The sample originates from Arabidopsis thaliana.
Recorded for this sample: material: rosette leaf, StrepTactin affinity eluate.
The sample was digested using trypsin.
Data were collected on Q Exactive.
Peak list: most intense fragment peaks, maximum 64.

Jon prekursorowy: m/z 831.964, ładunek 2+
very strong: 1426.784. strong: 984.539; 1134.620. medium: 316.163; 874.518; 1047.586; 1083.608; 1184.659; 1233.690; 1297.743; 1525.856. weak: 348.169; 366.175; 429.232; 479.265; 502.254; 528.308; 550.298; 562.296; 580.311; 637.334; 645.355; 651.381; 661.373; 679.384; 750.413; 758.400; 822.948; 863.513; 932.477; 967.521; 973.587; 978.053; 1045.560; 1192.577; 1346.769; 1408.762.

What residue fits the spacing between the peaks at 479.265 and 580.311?
A residue mass of 101.048, that of threonine (T), matches the observed gap of 101.046.

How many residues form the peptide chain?
Residue count: 14.

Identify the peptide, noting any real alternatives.
- HVELTVPLEELIDR, confident

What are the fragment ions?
{"348.169": "b3-H2O", "366.175": "b3", "479.265": "b4", "562.296": "b5-H2O", "580.311": "b5", "645.355": "y5", "651.381": "a6", "661.373": "b6-H2O", "679.384": "b6", "822.948": "prec-H2O++", "967.521": "y8-NH3", "984.539": "y8", "1083.608": "y9", "1184.659": "y10", "1297.743": "y11", "1408.762": "y12-H2O", "1426.784": "y12", "1525.856": "y13"}

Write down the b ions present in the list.
b3, b4, b5 and b6.

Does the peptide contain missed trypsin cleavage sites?
Missed cleavages: none.

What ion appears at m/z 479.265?
m/z: 479.265 | Ion: b4 | Description: the first 4 residues (HVEL), charge 1+